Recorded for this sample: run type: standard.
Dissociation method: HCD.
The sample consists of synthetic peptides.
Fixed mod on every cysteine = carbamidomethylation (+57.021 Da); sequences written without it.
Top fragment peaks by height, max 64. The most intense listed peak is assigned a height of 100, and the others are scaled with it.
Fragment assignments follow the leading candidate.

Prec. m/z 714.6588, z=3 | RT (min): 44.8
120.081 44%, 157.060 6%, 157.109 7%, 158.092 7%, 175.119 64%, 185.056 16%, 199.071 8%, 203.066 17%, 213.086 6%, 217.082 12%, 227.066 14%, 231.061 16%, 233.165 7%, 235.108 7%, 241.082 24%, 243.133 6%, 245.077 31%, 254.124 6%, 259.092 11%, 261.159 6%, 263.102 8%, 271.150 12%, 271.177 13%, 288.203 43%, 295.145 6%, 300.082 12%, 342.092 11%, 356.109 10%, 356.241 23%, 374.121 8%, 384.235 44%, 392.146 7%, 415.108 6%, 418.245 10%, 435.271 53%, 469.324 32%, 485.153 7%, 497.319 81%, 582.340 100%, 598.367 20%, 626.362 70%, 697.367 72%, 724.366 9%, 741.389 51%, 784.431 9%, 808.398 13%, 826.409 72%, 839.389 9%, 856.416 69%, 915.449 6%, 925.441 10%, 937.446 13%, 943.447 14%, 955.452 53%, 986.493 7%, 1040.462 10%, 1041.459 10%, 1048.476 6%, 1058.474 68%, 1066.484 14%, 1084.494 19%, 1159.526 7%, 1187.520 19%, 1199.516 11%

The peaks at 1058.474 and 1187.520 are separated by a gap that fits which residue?
For a gap of 129.046, the match is glutamate (E), with residue mass 129.043.

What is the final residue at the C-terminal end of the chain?
R, arginine.

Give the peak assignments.
- 175.119: y(1)
- 288.203: y(2)
- 435.271: y(3)
- 582.340: y(4)
- 697.367: y(5)
- 826.409: y(6)
- 955.452: y(7)
- 1084.494: y(8)
- 1199.516: y(9)
- 271.150: b(2)
- 384.235: b(3)
- 497.319: b(4)
- 626.362: b(5)
- 741.389: b(6)
- 856.416: b(7)
- 943.447: b(8)
- 1058.474: b(9)
- 1187.520: b(10)
- 157.109: y(1)-H2O
- 158.092: y(1)-NH3
- 271.177: y(2)-NH3
- 418.245: y(3)-NH3
- 808.398: y(6)-H2O
- 937.446: y(7)-H2O
- 1066.484: y(8)-H2O
- 254.124: b(2)-NH3
- 724.366: b(6)-NH3
- 839.389: b(7)-NH3
- 925.441: b(8)-H2O
- 1040.462: b(9)-H2O
- 356.241: a(3)
- 469.324: a(4)
- 598.367: a(5)
- 915.449: a(8)
- 1159.526: a(10)
- 185.056: int(DS-H2O)
- 203.066: int(DS)
- 217.082: int(ED-CO)
- 227.066: int(ED-H2O)
- 231.061: int(DD)
- 233.165: int(FL-CO)
- 235.108: int(DF-CO)
- 241.082: int(EE-H2O)
- 243.133: int(LE)
- 245.077: int(ED)
- 259.092: int(EE)
- 261.159: int(FL)
- 263.102: int(DF)
- 295.145: int(FF)
- 356.109: int(DEE-H2O)
- 374.121: int(DEE)
- 392.146: int(EDF)
- 120.081: imm F
- 1041.459: b(9)-H2O isotope

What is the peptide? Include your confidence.
RNLLEDDSDEEEDFFLR (firm, 99%)

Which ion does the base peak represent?
At m/z 582.340 the ion is y(4), which denotes the last 4 residues (FFLR), charge 1+.

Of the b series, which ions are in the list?
b2, b3, b4, b5, b6, b7, b8, b9 and b10.

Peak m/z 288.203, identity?
Peak at m/z 288.203, assigned y(2): the last 2 residues (LR), charge 1+.

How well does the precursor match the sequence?
The theoretical value, m/z 714.6589, yields a relative error of -0.2 ppm.